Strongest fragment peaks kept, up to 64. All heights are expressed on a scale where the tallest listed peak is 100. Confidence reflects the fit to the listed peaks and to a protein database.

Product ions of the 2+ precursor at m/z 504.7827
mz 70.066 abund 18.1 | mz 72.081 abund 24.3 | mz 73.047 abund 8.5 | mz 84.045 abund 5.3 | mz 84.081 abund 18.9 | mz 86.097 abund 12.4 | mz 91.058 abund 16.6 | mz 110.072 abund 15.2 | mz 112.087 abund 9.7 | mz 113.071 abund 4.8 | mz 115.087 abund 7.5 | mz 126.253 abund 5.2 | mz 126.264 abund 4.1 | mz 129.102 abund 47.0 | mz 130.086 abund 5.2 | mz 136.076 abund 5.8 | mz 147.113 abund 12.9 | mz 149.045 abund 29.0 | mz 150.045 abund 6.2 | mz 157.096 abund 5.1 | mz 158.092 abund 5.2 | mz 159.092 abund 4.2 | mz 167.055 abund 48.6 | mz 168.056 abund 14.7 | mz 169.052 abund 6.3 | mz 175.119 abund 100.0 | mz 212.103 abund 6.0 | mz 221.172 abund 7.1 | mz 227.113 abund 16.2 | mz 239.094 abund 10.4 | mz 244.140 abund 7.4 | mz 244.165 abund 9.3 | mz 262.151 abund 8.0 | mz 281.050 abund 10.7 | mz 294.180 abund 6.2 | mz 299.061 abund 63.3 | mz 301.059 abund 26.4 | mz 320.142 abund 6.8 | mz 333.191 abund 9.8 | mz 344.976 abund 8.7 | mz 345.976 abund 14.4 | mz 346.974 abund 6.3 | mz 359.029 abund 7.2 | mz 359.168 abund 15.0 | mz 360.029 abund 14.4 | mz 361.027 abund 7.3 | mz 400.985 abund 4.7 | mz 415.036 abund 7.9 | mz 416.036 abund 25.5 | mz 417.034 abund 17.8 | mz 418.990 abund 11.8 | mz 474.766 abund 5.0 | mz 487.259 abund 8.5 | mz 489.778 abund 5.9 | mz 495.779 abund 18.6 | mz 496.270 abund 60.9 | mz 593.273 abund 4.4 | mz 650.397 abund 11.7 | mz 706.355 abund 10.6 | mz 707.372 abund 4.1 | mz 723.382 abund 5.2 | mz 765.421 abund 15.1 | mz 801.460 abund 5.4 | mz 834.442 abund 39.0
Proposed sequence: SRDSFLKR, very high
Mods: none
Molecular formula: C43H73N15O13
Calculated monoisotopic mass: 1007.5512 Da
Precursor mass error: -0.4 ppm
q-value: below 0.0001
Protein match: Large ribosomal subunit protein eL21 (RPL21, P46778)
Protein positions: 101-108
Measured neutral mass: 1007.551 Da
Order taken from the database: S1-R2, S4-F5
Fragment annotation: 84.081 Imm-K-NH3 | 86.097 Imm-L/I | 112.087 Imm-R-NH3 | 158.092 y1-NH3 | 175.119 y1 | 227.113 b2-NH3 | 244.140 b2 | 359.168 b3 | 495.779 precursor-H2O^2 | 496.270 precursor-NH3^2 | 593.273 b5 | 650.397 y5 | 706.355 b6 | 765.421 y6 | 834.442 b7

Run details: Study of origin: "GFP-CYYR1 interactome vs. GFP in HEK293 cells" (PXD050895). Species sampled: Homo sapiens. Conditions of this sample: strain: HEK293; material: cell lysate; extract: GFP-Trap affinity pull-down. The digestion used trypsin. Instrument = Q Exactive HF-X; fragmentation = HCD.